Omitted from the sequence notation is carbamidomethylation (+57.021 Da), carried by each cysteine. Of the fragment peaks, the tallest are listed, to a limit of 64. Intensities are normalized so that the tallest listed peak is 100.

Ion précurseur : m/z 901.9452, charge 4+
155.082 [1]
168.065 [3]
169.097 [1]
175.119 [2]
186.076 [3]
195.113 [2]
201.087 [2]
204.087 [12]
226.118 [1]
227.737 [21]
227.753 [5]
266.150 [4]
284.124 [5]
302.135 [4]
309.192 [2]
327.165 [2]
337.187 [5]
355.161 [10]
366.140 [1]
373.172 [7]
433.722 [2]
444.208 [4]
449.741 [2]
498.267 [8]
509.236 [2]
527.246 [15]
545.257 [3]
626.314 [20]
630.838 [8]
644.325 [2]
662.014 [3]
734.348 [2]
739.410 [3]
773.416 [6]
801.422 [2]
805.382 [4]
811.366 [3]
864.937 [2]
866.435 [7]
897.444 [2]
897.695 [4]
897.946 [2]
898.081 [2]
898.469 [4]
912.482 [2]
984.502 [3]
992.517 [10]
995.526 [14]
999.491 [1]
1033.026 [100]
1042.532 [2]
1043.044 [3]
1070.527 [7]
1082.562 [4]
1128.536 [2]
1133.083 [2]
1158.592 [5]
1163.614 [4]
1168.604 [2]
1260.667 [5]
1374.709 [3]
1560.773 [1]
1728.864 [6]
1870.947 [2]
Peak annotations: {"992.517": "y17++", "866.435": "y7", "897.695": "prec-NH3++++", "662.014": "y17+++", "1043.044": "y18++", "897.946": "prec-NH3++++ M+1", "175.119": "y1", "433.722": "y7++", "897.444": "prec-H2O++++"}
Peptide candidates:
1) ITSVSTGNLCTEEQTPPPRPEAYPIPTQTYTR 0.60
Precursor neutral mass: 3603.752 Da

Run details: Proteins digested either in solution (ISD) or by protein aggregation capture (PAC); optional plasma pretreatments coded SMSC and RPR; LC-MS/MS proteomics. Protein digestion was performed with trypsin. MS2 fragmentation method: HCD.